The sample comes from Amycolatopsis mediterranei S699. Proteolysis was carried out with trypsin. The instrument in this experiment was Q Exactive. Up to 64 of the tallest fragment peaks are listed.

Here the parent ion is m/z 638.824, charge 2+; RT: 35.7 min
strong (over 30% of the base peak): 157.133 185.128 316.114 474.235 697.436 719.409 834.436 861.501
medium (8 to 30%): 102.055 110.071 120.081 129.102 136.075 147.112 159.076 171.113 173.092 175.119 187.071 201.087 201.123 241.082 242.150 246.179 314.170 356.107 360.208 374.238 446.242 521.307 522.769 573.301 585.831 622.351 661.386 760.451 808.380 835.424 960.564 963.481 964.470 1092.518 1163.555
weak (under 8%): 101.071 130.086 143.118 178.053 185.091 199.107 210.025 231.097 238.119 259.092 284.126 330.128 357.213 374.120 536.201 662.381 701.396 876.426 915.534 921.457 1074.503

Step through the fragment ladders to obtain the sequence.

The precursor is at m/z 638.824, its charge is 2+, and its neutral mass is 1275.633 Da.

y ladder from the C-terminus, baseline water + proton = 19.018:
y1 147.112: +128.094 = K
y2 246.179: +99.067 = V
y3 374.238: +128.059 = Q
y4 521.307: +147.069 = F
y5 622.351: +101.044 = T
y6 719.409: +97.058 = P
y7 834.436: +115.027 = D
y8 963.481: +129.045 = E
y9 1092.518: +129.037 = E
y10 1163.555: +71.037 = A
MH+ - last y ion: 113.09 = L/I

With a proton (1.007) as the starting point, the b ladder from the N-terminus reads:
b2 185.128: +184.121 = maybe A + L/I; order not shown
b3 314.170: +129.042 = E

Match = LAEEDPTFQVK, mass (calc.) = 1275.635 Da. These steps cannot tell L from I.

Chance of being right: 0.99
Matched peaks: 147.11 = y1, 246.18 = y2, 374.24 = y3, 521.31 = y4, 622.35 = y5, 719.41 = y6, 360.21 = y6++, 834.44 = y7, 963.48 = y8, 1092.52 = y9, 1163.56 = y10, 185.13 = b2, 314.17 = b3, 129.10 = y1-H2O, 130.09 = y1-NH3, 357.21 = y3-NH3, 701.40 = y6-H2O, 1074.50 = y9-H2O, 157.13 = a2, 171.11 = int. PT-CO, 173.09 = int. AE-CO, 199.11 = int. PT, 201.09 = int. AE, 231.10 = int. EE-CO, 241.08 = int. EE-H2O, 259.09 = int. EE, 330.13 = int. AEE, 356.11 = int. EED-H2O, 374.12 = int. EED, 474.24 = int. PTFQ, 573.30 = int. PTFQV, 101.07 = immonium Q, 102.06 = immonium E, 120.08 = immonium F
Further peaks fit a co-eluting peptide: DAEVTVTVQSVK/2 at m/z 638.34, with 187.07 = b2, 316.11 = b3, 661.39 = y6, 760.45 = y7, 861.50 = y8, 960.56 = y9